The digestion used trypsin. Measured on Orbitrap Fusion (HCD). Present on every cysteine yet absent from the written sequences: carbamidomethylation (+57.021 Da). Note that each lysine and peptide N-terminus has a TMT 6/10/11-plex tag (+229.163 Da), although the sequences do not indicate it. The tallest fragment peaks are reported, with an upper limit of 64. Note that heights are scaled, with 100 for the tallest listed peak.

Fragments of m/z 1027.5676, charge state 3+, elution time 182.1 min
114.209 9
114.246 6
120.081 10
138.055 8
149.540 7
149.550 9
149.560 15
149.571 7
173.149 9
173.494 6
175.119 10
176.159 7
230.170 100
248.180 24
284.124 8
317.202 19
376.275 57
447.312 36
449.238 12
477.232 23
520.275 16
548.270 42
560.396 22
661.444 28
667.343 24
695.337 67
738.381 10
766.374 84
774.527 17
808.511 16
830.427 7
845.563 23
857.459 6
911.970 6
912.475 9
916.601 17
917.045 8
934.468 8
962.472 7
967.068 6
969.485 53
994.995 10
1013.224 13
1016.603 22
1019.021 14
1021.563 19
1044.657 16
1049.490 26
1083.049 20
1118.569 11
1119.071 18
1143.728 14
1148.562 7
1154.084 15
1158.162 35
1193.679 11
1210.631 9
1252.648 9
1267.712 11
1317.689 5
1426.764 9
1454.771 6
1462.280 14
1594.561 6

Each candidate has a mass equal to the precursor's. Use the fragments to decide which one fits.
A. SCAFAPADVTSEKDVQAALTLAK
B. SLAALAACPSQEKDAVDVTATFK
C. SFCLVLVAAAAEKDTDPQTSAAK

A
b and y ions with a match: 30 for A, 2 for B and 4 for C.

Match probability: 0.99
Fragment annotation:
120.081 → imm F
230.170 → whole tag
284.124 → int. PAD
317.202 → b1
376.275 → y1
447.312 → y2
449.238 → a2
477.232 → b2
520.275 → a3
548.270 → b3
560.396 → y3
661.444 → y4
667.343 → a4
695.337 → b4
738.381 → a5
766.374 → b5
774.527 → y5
808.511 → y11^2
845.563 → y6
911.970 → b13^2
912.475 → b13^2 isotope
916.601 → y7
934.468 → b7
967.068 → y14^2
969.485 → b14^2
1016.603 → y15^2
1019.021 → b15^2
1021.563 → prec-H2O^3
1044.657 → y8
1049.490 → b8
1083.049 → b16^2
1118.569 → b17^2
1119.071 → b17^2 isotope
1143.728 → y9
1148.562 → b9
1154.084 → b18^2
1158.162 → y18^2
1193.679 → y19^2
1210.631 → b19^2
1252.648 → b20-NH3^2
1317.689 → b21^2